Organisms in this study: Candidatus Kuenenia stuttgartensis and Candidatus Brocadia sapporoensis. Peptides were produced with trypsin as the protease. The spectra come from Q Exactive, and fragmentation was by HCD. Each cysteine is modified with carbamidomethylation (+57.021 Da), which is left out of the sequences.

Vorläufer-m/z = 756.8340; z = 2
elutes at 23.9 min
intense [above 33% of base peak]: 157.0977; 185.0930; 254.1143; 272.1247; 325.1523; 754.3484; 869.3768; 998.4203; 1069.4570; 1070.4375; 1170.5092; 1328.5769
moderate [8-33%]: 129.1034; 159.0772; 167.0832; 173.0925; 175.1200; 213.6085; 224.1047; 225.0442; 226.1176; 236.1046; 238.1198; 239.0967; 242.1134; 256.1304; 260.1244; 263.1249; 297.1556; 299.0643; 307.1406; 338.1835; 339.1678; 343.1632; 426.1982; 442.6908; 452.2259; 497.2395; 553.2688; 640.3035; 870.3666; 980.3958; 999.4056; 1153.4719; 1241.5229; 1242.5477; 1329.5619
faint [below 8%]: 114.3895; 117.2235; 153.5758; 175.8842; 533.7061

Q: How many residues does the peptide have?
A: It contains 14 residues.

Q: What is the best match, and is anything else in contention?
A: SPSATAEDNSTNYR (confidence 99%)

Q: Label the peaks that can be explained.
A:
157.10 a2
159.08 int. SA
167.08 b2-H2O
173.09 int. AT
175.12 y1
185.09 b2
238.12 int. PSA-H2O
242.11 int. SAT-H2O
254.11 b3-H2O
256.13 int. PSA
260.12 int. SAT
272.12 b3
325.15 b4-H2O
338.18 y2
343.16 b4
426.20 b5-H2O
452.23 y3
497.24 b6-H2O
553.27 y4
640.30 y5
754.35 y6
869.38 y7
998.42 y8
1069.46 y9
1153.47 y10-NH3
1170.51 y10
1328.58 y12

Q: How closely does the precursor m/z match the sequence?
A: Calc. m/z 756.8317, error +3.1 ppm.

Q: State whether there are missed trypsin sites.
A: Missed sites: 0.

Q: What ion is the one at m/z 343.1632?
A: mz=343.1632; ion=b4; description=the first 4 residues (SPSA), charge 1+

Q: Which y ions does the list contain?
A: y1, y2, y3, y4, y5, y6, y7, y8, y9, y10 and y12.